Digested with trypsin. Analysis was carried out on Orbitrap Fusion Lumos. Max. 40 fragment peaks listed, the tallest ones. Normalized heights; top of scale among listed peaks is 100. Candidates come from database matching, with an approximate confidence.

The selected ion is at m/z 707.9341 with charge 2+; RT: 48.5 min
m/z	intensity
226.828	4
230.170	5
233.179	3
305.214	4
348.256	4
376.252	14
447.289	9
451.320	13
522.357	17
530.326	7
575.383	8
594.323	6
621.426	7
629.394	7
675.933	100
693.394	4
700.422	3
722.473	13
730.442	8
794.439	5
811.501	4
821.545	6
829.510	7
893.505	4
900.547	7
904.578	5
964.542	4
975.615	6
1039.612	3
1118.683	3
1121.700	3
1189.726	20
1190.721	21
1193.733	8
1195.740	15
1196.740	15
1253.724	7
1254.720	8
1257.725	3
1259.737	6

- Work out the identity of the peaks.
  451.320 y1 +K[+304.2071]; 522.357 y2 +A; 621.426 y3 +V; 722.473 y4 +T; 821.545 y5 +V; 1039.612 y7 +AM[+15.9949]; 376.252 b1 +[+304.2071]-A; 447.289 b2 +A; 594.323 b3 +M[+15.9949]; 693.394 b4 +V; 794.439 b5 +T; 893.505 b6 +V; 964.542 b7 +A; 904.578 y6-CH4SO; 975.615 y7-CH4SO; 530.326 b3-CH4SO; 629.394 b4-CH4SO; 730.442 b5-CH4SO; 829.510 b6-CH4SO; 900.547 b7-CH4SO; 348.256 a1; 675.933 precursor-CH4SO++; 305.214 intact tag

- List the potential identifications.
  [+304.2071]-AAM[+15.9949]VTVAK[+304.2071] (very high, 99%)